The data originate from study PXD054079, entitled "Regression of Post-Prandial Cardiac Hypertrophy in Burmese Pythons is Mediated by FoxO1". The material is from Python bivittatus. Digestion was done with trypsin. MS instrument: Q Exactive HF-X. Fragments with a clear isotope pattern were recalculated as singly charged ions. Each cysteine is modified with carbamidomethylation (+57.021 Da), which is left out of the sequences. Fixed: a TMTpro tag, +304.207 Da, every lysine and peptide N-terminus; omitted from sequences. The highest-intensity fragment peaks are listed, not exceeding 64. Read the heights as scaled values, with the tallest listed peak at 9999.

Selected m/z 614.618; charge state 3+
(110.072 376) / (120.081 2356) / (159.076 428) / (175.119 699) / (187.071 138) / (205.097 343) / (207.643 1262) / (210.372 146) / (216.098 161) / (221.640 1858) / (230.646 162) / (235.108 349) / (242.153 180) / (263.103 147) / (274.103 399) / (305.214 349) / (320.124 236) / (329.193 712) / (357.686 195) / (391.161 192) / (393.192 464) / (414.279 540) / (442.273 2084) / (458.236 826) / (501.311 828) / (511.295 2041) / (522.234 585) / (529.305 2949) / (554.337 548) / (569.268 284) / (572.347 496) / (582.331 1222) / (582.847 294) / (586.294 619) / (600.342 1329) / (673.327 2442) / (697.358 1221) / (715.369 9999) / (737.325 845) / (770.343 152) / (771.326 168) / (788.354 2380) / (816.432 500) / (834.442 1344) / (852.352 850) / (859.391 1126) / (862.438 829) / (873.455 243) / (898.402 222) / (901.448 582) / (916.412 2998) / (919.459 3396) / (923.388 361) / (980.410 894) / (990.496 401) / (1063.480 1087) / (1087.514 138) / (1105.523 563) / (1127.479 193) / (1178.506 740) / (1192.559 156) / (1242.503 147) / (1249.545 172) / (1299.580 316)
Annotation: 175.119: y1 | 393.192: y3 | 522.234: y4 | 737.325: y6 | 852.352: y7 | 923.388: y8 | 980.410: y9 | 1127.479: y10 | 1242.503: y11 | 442.273: b1 | 221.640: b1²⁺ | 529.305: b2 | 600.342: b3 | 715.369: b4 | 862.438: b5 | 919.459: b6 | 990.496: b7 | 1105.523: b8 | 1192.559: b9 | 329.193: y3-CH4SO | 458.236: y4-CH4SO | 586.294: y5-CH4SO | 673.327: y6-CH4SO | 788.354: y7-CH4SO | 859.391: y8-CH4SO | 916.412: y9-CH4SO | 1063.480: y10-CH4SO | 1178.506: y11-CH4SO | 1249.545: y12-CH4SO | 511.295: b2-H2O | 582.331: b3-H2O | 697.358: b4-H2O | 901.448: b6-H2O | 1087.514: b8-H2O | 414.279: a1 | 501.311: a2 | 572.347: a3 | 834.442: a5 | 159.076: int. SA | 187.071: int. AD | 205.097: int. FG | 216.098: int. SQ | 235.108: int. DF-CO | 263.103: int. DF | 274.103: int. SAD | 320.124: int. DFG | 391.161: int. ADFG | 110.072: immonium H | 120.081: immonium F | 305.214: cleaved tag
Candidate: HSADFGADSQEAM[Oxidation]R
Certainty: 0.99
Formula: C69[13C]7H117N21[15N]2O28S | Share of listed intensity explained: 92% | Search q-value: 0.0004 | From protein: Myoglobin (MB, A0A9F2N9H4) | Protein positions: 120-133 | Protein's organism: Python bivittatus | Measured neutral mass: 1840.832 Da